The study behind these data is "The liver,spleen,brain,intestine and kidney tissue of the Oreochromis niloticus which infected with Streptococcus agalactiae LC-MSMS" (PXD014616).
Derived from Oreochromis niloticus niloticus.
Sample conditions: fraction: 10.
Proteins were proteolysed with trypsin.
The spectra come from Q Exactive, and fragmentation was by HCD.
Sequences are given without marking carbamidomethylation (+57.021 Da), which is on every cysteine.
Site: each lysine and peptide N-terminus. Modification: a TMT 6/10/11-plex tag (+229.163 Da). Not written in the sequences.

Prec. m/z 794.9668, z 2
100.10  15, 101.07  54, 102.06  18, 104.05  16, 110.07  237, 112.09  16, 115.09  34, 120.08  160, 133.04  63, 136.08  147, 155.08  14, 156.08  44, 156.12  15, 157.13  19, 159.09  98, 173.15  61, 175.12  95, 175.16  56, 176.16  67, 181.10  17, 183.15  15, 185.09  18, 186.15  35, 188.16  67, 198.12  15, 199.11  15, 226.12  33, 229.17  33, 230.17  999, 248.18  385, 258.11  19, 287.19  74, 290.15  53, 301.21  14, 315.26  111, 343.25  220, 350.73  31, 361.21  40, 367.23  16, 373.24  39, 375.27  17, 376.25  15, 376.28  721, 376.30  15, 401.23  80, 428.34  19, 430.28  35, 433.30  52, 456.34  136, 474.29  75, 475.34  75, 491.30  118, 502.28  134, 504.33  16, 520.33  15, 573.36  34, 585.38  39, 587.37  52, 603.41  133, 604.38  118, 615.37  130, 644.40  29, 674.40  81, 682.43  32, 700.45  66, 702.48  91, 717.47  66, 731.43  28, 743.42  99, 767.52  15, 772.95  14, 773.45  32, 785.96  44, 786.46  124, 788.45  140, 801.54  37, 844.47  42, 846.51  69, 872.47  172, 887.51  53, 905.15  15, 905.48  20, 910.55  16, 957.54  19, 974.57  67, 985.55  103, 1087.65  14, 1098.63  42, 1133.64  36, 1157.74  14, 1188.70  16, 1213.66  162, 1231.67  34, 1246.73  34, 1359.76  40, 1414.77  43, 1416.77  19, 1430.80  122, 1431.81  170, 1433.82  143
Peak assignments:
imm. Q: 101.07
imm. E: 102.06
tag ion: 230.17
b1: 287.19
a2: 373.24
y1: 376.28
b2: 401.23
a3: 474.29
y2: 491.30
b3: 502.28
a4: 587.37
y3: 604.38
b4: 615.37
y4: 717.47
b5: 743.42
prec-H2O 2+: 785.96
prec-NH3 2+: 786.46
a6: 844.47
y5: 846.51
b6: 872.47
y6-NH3: 957.54
y6: 974.57
b7: 985.55
y7: 1087.65
b8: 1098.63
y8: 1188.70
b9: 1213.66
Sequence: GNTLQEILDK
Estimated confidence: 0.99
Mods: only the fixed ones; Molecular formula: C64[13C]8H123N15[15N]2O22; Monoisotopic mass: 1587.9238 Da; Precursor mass error: -3.0 ppm; Bond coverage: 9 of 9; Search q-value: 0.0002; Protein: Vigilin (HDLBP, A0A669EMQ2); Location: 318-327; Observed mass: 1587.919 Da
Looks chimeric with: IIFVVGGPGSGK (2+, m/z 794.99): y2 433.30, b2 456.34, y3 520.33, b3 603.41, y5 674.40, b4 702.48, y7 788.45, b5 801.54, y8 887.51, y10 1133.64